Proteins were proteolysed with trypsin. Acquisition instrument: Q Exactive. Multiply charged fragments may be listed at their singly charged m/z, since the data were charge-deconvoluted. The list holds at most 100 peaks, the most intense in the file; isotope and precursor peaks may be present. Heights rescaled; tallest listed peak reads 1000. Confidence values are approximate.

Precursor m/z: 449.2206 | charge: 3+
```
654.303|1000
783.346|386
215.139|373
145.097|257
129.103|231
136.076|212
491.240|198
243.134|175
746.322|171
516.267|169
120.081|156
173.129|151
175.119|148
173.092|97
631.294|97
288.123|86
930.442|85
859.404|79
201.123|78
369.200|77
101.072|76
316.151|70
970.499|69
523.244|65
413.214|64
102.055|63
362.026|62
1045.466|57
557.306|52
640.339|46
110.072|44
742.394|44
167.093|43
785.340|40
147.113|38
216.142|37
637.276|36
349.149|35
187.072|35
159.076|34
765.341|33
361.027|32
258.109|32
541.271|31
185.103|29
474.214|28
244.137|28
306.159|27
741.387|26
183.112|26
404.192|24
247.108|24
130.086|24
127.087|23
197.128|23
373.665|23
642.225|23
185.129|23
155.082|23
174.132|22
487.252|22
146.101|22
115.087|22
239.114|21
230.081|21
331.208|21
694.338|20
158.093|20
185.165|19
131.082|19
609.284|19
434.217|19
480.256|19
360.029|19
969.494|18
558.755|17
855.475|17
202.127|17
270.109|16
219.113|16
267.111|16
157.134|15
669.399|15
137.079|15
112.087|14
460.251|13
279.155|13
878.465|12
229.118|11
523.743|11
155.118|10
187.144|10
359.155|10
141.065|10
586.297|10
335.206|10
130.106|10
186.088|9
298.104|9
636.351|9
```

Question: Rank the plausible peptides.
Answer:
1) KTADALDDFH(+57.02)R, probability 90%

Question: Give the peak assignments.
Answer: 110.07 is H immonium | 112.09 is R-NH3 immonium | 120.08 is F immonium | 158.09 is y1-NH3+ | 175.12 is y1+ | 185.10 is y2++ | 258.11 is internal ADA | 316.15 is y4++ | 359.16 is internal TADA | 369.20 is y2+ | 373.67 is y5++ | 487.25 is b5+ | 516.27 is y3+ | 523.24 is y8++ | 523.74 is y8++ 13C | 558.76 is y9++ | 609.28 is y10++ | 631.29 is y4+ | 746.32 is y5+ | 859.40 is y6+ | 930.44 is y7+ | 1045.47 is y8+

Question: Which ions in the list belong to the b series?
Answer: b5.

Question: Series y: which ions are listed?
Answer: y1, y2, y3, y4, y5, y6, y7, y8, y9 and y10.